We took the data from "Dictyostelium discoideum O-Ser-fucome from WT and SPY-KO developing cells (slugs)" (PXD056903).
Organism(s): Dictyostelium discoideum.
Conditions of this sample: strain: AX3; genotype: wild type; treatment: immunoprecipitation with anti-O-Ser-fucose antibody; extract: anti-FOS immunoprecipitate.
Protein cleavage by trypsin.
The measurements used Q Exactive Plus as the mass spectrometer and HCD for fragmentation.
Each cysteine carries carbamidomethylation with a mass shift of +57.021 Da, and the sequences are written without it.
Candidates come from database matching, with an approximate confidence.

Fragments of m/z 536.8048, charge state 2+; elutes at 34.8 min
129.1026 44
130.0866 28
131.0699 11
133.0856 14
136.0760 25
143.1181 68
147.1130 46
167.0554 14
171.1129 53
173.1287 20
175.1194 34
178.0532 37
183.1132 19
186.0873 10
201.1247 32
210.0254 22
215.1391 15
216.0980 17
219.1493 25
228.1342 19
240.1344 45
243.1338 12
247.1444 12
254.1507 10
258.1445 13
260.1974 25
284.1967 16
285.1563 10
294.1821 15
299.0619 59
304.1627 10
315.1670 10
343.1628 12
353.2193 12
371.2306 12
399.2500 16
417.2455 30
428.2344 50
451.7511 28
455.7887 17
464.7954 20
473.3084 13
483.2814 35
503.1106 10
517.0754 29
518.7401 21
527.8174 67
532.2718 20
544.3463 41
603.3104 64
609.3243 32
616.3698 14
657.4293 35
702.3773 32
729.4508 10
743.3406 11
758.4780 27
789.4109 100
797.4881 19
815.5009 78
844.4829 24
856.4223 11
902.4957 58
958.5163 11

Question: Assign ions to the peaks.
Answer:
175.1194  y1+
304.1627  y2+
417.2455  y3+
532.2718  y4+
603.3104  y5+
702.3773  y6+
789.4109  y7+
902.4957  y8+
451.7511  y8++
171.1129  b2+
284.1967  b3+
371.2306  b4+
353.2193  b4-H2O+
143.1181  a2+
240.1344  internal SVA-H2O
258.1445  internal SVA

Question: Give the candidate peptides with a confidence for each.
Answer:
1) AVISVADLER [0.99]